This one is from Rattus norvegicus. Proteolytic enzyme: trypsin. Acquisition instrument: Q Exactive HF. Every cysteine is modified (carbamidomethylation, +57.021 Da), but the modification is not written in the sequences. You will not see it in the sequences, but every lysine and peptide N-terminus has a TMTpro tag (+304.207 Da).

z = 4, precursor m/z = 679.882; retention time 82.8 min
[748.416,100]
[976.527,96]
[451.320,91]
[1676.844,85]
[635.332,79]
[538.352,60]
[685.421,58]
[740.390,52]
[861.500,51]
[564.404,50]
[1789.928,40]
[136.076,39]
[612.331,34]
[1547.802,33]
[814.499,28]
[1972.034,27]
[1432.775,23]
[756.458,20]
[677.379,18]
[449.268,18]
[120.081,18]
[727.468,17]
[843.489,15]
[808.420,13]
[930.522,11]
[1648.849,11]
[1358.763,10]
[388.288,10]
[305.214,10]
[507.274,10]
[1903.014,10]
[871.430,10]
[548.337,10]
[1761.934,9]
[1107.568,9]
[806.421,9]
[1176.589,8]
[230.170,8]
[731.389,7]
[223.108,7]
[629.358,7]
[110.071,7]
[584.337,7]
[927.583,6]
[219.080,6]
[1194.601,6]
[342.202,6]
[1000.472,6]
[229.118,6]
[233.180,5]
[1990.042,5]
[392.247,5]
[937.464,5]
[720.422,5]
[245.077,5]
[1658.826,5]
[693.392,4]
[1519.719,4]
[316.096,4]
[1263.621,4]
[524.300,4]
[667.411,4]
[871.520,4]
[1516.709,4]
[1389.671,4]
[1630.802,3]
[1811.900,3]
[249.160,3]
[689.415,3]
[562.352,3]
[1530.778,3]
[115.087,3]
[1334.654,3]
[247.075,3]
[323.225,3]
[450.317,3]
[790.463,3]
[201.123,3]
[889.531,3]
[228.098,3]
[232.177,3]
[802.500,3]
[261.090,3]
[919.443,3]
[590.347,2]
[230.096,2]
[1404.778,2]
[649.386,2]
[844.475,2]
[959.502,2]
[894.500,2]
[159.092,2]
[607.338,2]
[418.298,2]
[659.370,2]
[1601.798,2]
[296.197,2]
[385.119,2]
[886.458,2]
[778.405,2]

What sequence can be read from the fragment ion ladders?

The precursor appears at m/z 679.882 with charge 4+; its neutral mass is 2715.499 Da.

y series (read from the C-terminus; start 19.018, water plus a proton):
y1 451.320: +432.302 = K(+304.21)
y2 564.404: +113.084 = L/I
y3 727.468: +163.064 = Y
y4 814.499: +87.031 = S
y5 927.583: +113.084 = L/I
How far from the last y ion to MH+? 1788.92 = an unassigned stretch

b ions: N-terminus first, starting mass one proton (1.007):
b1 392.247: +391.240 = S with the terminal +304.21
b2 449.268: +57.021 = G
b3 612.331: +163.063 = Y
b4 740.390: +128.059 = Q
b5 871.430: +131.040 = M
b6 1000.472: +129.042 = E
b7 1432.775: +432.303 = K(+304.21)
b8 1547.802: +115.027 = D
b9 1676.844: +129.042 = E
b10 1789.928: +113.084 = L/I
b11 1903.014: +113.086 = L/I
b12 1990.042: +87.028 = S
Subtract the last b ion from the whole peptide (MH+, less water): 708.45 = an unassigned stretch

So the match is SGYQMEKDELLSYIK, and its mass works out to 2715.497 Da. The ladders do not distinguish L from I.

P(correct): 99%
Ions assigned: [(136.076, "imm Y"), (201.123, "internal-LS"), (245.077, "internal-DE"), (261.090, "internal-ME"), (305.214, "cleaved tag"), (392.247, "b1"), (449.268, "b2"), (451.320, "y1"), (548.337, "internal-KD"), (562.352, "internal-EK"), (564.404, "y2"), (584.337, "a3"), (612.331, "b3"), (659.370, "internal-EKD-H2O"), (677.379, "internal-EKD"), (693.392, "internal-MEK"), (727.468, "y3"), (740.390, "b4"), (790.463, "internal-KDEL"), (806.421, "internal-EKDE"), (808.420, "internal-MEKD"), (814.499, "y4"), (871.430, "b5"), (886.458, "b10-H2O²⁺"), (927.583, "y5"), (1000.472, "b6"), (1358.763, "prec²⁺"), (1404.778, "a7"), (1432.775, "b7"), (1530.778, "b8-NH3"), (1547.802, "b8"), (1648.849, "a9"), (1658.826, "b9-H2O"), (1676.844, "b9"), (1761.934, "a10"), (1789.928, "b10"), (1903.014, "b11"), (1972.034, "b12-H2O"), (1990.042, "b12")]
Looks chimeric with: SDQLLDMSSAFSK, charge 3, m/z 679.70; its peaks: b2 507.274, y2 538.352, b3 635.332, y3 685.421, b4 748.416, y4 756.458, y5 843.489, b5 861.500, y6 930.522, b6 976.527, b7 1107.568, y8 1176.589, b8 1194.601